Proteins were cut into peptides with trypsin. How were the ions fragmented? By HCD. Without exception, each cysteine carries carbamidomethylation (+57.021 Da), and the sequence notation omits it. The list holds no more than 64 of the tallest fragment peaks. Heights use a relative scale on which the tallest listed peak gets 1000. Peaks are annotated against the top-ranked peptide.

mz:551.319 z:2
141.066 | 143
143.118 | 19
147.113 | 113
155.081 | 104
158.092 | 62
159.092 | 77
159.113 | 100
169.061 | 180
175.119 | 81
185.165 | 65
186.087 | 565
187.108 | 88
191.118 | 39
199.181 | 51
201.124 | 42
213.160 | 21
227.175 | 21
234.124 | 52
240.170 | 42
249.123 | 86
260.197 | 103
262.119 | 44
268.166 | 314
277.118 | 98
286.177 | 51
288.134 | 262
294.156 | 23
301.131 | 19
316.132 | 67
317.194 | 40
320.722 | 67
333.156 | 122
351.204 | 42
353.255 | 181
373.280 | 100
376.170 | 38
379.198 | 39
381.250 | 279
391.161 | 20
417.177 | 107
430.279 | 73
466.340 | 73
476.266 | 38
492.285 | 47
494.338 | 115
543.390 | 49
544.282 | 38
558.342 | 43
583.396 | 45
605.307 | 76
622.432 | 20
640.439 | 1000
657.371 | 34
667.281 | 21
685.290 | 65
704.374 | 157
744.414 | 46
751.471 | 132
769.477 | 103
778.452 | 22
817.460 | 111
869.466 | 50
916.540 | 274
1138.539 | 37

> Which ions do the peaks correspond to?
y1: 147.113
y2: 260.197
y3: 373.280
y5: 543.390
y6: 640.439
y6^2: 320.722
y7: 769.477
b2: 186.087
b3: 333.156
y7-H2O: 751.471
b2-NH3: 169.061
b3-NH3: 316.132
a2: 158.092
PG internal: 155.081
LI-CO internal: 199.181
LI internal: 227.175
NF-CO internal: 234.124
FE-CO internal: 249.123
NF internal: 262.119
PGL internal: 268.166
FE internal: 277.118
PGLI internal: 381.250
NFE internal: 391.161

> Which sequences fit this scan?
#1 ANFEPGLILK - firm
Apparently also in the isolation window: SVVIVEMGLR (2+), giving y1 175.119, b2 187.108, b3 286.177, y4 476.266, y5 605.307, y6 704.374, y7 817.460